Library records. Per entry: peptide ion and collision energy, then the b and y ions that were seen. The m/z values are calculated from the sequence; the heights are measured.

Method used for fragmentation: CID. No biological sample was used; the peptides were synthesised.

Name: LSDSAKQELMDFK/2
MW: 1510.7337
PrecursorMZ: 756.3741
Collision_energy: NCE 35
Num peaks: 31
294.181 58 y2
316.150 3 b3
391.691 2 y6++
403.182 3 b4
409.208 15 y3
455.721 6 y7++
474.219 8 b5
486.753 1 b9++
519.768 5 y8++
540.249 17 y4
552.274 2 b10++
555.287 3 y9++
598.803 39 y10++
602.314 8 b6
609.787 6 b11++
653.333 24 y5
656.316 33 y11++
683.321 2 b12++
699.832 25 y12++
730.373 16 b7
782.375 21 y6
859.416 19 b8
910.434 35 y7
972.500 18 b9
1038.529 37 y8
1103.540 19 b10
1109.566 13 y9
1196.598 9 y10
1218.567 100 b11
1311.625 5 y11
1365.635 15 b12

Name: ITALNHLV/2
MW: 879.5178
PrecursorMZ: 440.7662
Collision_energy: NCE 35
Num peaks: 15
215.139 38 b2
231.170 2 y2
286.176 4 b3
325.685 5 b6++
333.700 5 y6++
368.229 17 y3
382.227 19 b7++
384.224 5 y7++
399.260 5 b4
482.272 15 y4
595.356 17 y5
650.362 6 b6
666.393 100 y6
763.446 8 b7
767.441 17 y7

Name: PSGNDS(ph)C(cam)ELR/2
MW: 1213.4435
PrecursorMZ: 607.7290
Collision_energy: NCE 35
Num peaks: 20
175.119 3 y1
185.092 2 b2
242.114 1 b3
288.203 11 y2
356.156 3 b4
372.641 1 y5++
417.246 2 y3
430.154 1 y6++
471.183 15 b5
487.176 3 y7++
515.687 9 y8++
559.203 100 y9++
577.276 17 y4
744.275 19 y5
859.302 2 y6
927.255 4 b8
973.344 1 y7
1030.366 4 y8
1040.339 2 b9
1117.398 4 y9

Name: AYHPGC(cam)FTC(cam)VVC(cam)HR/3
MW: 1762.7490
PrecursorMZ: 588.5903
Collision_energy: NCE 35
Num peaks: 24
235.108 2 b2
286.142 2 y4++
312.178 3 y2
372.167 16 b3
415.692 2 y6++
466.215 2 y7++
467.697 3 b8++
472.209 10 y3
539.750 2 y8++
547.713 2 b9++
571.277 16 y4
619.765 1 y9++
646.781 1 b11++
648.276 5 y10++
670.345 6 y5
696.802 100 y11++
765.332 11 y12++
795.326 2 b13++
830.376 5 y6
833.340 2 b7
931.424 2 y7
934.388 1 b8
1094.418 1 b9
1193.487 1 b10

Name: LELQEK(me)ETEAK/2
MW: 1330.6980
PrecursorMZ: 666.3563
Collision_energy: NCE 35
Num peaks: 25
218.150 20 y2
243.134 8 b2
347.193 2 y3
356.218 4 b3
442.740 1 b7++
448.240 15 y4
484.277 3 b4
488.751 5 y8++
493.264 2 b8++
545.293 100 y9++
557.785 3 b9++
577.283 5 y5
593.304 2 b10++
609.814 11 y10++
613.319 6 b5
719.393 15 y6
755.430 2 b6
848.436 14 y7
884.472 23 b7
976.495 8 y8
985.520 8 b8
1089.579 11 y9
1114.563 72 b9
1185.600 26 b10
1218.621 1 y10

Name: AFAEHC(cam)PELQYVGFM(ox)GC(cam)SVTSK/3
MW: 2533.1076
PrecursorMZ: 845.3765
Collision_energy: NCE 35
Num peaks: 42
335.193 26 y3
434.261 5 y4
443.194 3 y8++
471.692 2 b8++
516.728 6 y9++
521.293 11 y5
528.234 3 b9++
545.239 11 y10++
556.251 3 b5
592.264 24 b10++
594.773 18 y11++
673.795 68 b11++
676.305 16 y12++
681.324 11 y6
716.282 6 b6
723.330 94 b12++
738.345 42 y7
740.334 15 y13++
751.840 15 b13++
796.876 3 y14++
813.335 3 b7
825.375 29 b14++
885.380 21 y8
898.892 40 b15++
909.924 3 y16++
927.403 8 b16++
942.377 3 b8
1007.418 19 b17++
1032.449 19 y9
1050.934 15 b18++
1055.462 6 b9
1089.470 100 y10
1100.469 55 b19++
1150.992 34 b20++
1158.508 3 y20++
1183.520 8 b10
1188.539 19 y11
1194.508 15 b21++
1346.583 6 b11
1351.602 5 y12
1445.652 8 b12
1502.673 2 b13

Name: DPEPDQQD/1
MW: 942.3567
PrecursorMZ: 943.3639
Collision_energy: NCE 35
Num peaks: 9
342.130 2 b3
390.162 2 y3
439.182 3 b4
554.209 5 b5
602.242 100 y5
682.268 20 b6
731.284 7 y6
810.326 48 b7
828.337 10 y7

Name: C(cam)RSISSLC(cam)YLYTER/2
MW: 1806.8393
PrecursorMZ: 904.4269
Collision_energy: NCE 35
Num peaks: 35
304.162 5 y2
317.139 17 b2
404.171 13 b3
405.209 16 y3
482.721 11 b8++
502.729 7 y7++
517.255 13 b4
559.271 5 y8++
564.252 3 b9++
568.273 37 y4
602.787 13 y9++
604.287 11 b5
620.794 16 b10++
646.303 4 y10++
681.357 28 y5
691.319 13 b6
702.845 8 y11++
746.361 4 y12++
752.850 5 b12++
804.403 29 b7
817.371 7 b13++
824.412 15 y13++
844.420 48 y6
964.434 25 b8
1004.451 55 y7
1117.535 37 y8
1127.497 45 b9
1204.567 55 y9
1240.581 80 b10
1291.599 100 y10
1403.645 55 b11
1404.683 53 y11
1491.715 57 y12
1504.692 12 b12
1633.735 91 b13

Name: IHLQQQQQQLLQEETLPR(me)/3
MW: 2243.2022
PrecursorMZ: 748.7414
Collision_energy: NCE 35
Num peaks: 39
246.650 2 b4++
251.150 3 b2
286.187 47 y2
315.184 1 y5++
364.234 2 b3
374.709 2 b6++
399.271 25 y3
443.735 8 y7++
492.293 3 b4
500.319 38 y4
502.767 11 b8++
556.819 7 y9++
566.797 23 b9++
620.352 17 b5
623.339 83 b10++
629.362 40 y5
679.881 83 b11++
684.878 53 y11++
748.907 1 y12++
758.404 48 y6
808.431 29 b13++
812.936 6 y13++
872.952 47 b14++
876.469 17 b7
876.966 11 y14++
886.463 64 y7
923.476 57 b15++
940.995 3 y15++
980.018 100 b16++
997.537 11 y16++
999.547 34 y8
1004.527 5 b8
1028.545 8 b17++
1112.631 9 y9
1132.586 8 b9
1240.690 2 y10
1245.670 11 b10
1358.754 8 b11
1368.748 2 y11